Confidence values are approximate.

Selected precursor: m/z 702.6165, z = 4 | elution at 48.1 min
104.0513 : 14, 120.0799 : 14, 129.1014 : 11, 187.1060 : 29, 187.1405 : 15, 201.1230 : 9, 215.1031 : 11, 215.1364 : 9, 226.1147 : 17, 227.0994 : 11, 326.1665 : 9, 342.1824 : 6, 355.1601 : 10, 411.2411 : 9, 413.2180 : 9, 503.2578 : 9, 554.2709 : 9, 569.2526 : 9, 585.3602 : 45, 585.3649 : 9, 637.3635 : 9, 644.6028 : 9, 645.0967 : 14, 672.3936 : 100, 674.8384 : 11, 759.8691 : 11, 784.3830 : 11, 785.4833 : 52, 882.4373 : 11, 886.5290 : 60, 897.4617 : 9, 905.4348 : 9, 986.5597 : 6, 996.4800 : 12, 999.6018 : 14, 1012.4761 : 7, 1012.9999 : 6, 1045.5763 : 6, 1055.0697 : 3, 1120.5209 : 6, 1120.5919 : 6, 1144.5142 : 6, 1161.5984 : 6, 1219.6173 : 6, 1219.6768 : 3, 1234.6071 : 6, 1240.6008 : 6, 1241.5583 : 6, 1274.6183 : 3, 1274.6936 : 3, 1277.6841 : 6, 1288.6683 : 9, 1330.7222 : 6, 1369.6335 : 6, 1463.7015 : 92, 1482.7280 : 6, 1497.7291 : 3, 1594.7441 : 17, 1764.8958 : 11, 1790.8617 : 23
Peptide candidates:
- DVPQELSTELHAIEDMLTLSPEVLK - high
Modified residues: none; Elemental formula: C123H203N29O43S; Theoretical neutral mass: 2806.4310 Da; Error: +2.1 ppm; Share of listed intensity explained: 47%; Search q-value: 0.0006; Neutral mass: 2806.437 Da; Order not fixed by the main ion series: D1-V2, P3-E5, L6-M16, P21-V23, L24-K25
Identified fragments: y6 at 672.3936; y8 at 886.5290; y7 at 785.4833; y5 at 585.3602; a2 at 187.1060; b16-18 at 1790.8617; imm M at 104.0513; y9 at 999.6018; y1-18 at 129.1014; b2 at 215.1031; int(PQE) at 355.1601; b5 at 569.2526; int(LS) at 201.1230; y23-17^2+ at 1288.6683; b23^2+ at 1274.6183

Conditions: Sample details: organism: Schwanniomyces etchellsii; strain: CECT 11406; material: yeast cells. Enzyme used for proteolysis: trypsin. These spectra were measured on TripleTOF 6600+.